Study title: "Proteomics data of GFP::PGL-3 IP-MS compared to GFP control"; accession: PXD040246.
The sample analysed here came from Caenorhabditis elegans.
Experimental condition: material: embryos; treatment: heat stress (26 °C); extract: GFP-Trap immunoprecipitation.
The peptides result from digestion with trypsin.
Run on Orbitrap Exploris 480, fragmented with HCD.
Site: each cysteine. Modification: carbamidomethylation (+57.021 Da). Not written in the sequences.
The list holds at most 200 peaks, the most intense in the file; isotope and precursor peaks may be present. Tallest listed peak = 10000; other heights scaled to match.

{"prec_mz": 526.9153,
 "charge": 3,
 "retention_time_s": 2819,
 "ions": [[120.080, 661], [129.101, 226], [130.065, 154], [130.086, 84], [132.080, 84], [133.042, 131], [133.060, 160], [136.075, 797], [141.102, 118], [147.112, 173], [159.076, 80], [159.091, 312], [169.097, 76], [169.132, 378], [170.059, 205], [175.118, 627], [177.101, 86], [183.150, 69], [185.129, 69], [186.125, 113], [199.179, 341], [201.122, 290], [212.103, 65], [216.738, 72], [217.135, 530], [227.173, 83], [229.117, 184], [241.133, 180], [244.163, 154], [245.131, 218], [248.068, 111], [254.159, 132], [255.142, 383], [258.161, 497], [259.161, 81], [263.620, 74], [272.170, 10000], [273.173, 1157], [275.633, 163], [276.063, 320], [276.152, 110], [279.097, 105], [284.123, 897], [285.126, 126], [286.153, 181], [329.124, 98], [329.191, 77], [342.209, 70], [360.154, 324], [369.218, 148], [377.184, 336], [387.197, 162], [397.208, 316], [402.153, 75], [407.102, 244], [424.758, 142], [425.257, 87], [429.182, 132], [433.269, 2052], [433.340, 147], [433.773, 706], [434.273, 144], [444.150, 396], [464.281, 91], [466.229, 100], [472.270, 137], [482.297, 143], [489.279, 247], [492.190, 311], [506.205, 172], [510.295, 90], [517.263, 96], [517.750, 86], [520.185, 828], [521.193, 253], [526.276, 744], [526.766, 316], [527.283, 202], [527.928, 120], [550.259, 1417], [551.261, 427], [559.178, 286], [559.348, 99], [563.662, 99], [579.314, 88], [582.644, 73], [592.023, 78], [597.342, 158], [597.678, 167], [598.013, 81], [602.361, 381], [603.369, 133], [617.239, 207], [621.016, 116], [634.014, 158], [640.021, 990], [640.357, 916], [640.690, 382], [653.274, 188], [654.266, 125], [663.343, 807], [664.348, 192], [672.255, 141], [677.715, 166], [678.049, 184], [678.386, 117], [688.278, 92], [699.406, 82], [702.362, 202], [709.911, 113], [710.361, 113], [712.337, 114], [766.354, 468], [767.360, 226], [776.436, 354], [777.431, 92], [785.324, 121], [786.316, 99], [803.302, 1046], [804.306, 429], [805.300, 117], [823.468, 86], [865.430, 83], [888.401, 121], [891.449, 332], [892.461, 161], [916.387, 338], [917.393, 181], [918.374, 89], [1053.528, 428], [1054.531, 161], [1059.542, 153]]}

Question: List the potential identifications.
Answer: IMDCPADLIYDPR (prob. 99%)

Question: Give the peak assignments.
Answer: 272.170: y2, 550.259: y4, 273.173: y2 iso1, 803.302: b7, 284.123: internal PAD, 520.185: b4, 663.343: y5, 136.075: immonium Y, 175.118: y1, 217.135: a2, 804.306: b7 iso1, 551.261: y4 iso1, 444.150: internal DCPA, 255.142: y2-17, 199.179: internal LI-28, 916.387: b8, 891.449: y7, 360.154: b3, 276.063: internal DC, 397.208: internal PADL, 492.190: a4, 201.122: internal DL-28, 521.193: b4 iso1, 407.102: internal MDC, 245.131: b2, 617.239: b5, 664.348: y5 iso1, 229.117: internal DL, 917.393: b8 iso1, 275.633: y4^2+, 387.197: y3, 1059.542: y9, 254.159: y2-18, 133.042: immonium C(cam), 285.126: internal PAD iso1, 141.102: internal PA-28, 248.068: internal DC-28, 279.097: internal YD, 329.124: internal CPA, 688.278: b6, 227.173: internal LI, 169.097: internal PA

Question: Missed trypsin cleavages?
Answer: No missed cleavages.

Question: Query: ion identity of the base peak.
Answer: The m/z 272.170 peak is y2, meaning the last 2 residues (PR), charge 1+.

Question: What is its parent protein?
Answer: Chondroitin proteoglycan 1 (cpg-1, Q17802), residues 88 to 100.

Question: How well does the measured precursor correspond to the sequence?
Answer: Error in ppm: +1.4 (calculated m/z 526.9145).